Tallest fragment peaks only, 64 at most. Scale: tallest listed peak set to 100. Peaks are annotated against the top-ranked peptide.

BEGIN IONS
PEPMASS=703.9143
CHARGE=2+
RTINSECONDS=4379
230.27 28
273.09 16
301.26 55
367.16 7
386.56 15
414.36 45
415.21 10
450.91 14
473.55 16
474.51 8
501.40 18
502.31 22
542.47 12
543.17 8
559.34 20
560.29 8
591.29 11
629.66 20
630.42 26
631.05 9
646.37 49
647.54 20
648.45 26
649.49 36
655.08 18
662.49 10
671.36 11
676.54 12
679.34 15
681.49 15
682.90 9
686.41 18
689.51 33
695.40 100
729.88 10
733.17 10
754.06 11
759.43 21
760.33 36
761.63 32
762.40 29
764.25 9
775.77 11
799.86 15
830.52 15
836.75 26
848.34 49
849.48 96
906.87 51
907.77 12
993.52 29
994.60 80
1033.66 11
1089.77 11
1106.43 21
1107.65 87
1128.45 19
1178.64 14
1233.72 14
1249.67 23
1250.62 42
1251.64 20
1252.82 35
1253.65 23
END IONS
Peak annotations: 695.40 (parent-H2O(2+)), 301.26 (b1), 906.87 (y8), 848.34 (b6), 646.37 (y6), 414.36 (b2), 761.63 (b5), 993.52 (y9), 630.42 (b4-H2O), 648.45 (b4), 759.43 (y7), 1106.43 (y10), 559.34 (y5), 647.54 (y6 M+1), 501.40 (b3), 273.09 (a1), 473.55 (a3), 830.52 (b6-H2O), 907.77 (y8 M+1), 415.21 (b2 M+1), 560.29 (y5 M+1)
Interpretation: (tmt)-ALSFLSPSLSR (99%)
Calculated mass: 1405.8132 Da
Mass error: +0.6 ppm
Matched intensity: 40%
Protein's organism: Mus musculus
Order taken from the database: P7-R11

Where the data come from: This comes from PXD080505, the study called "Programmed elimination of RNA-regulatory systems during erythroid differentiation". Organisms in this study: Homo sapiens and Mus musculus. Sample details: material: sorted blood reticulocytes; method: TMT multiplexed, SPS-MS3 with FAIMS; fraction: BPRP fraction 10. The digest was prepared with trypsin. Fragmented using CID. Fragment tolerance: 0.5 m/z.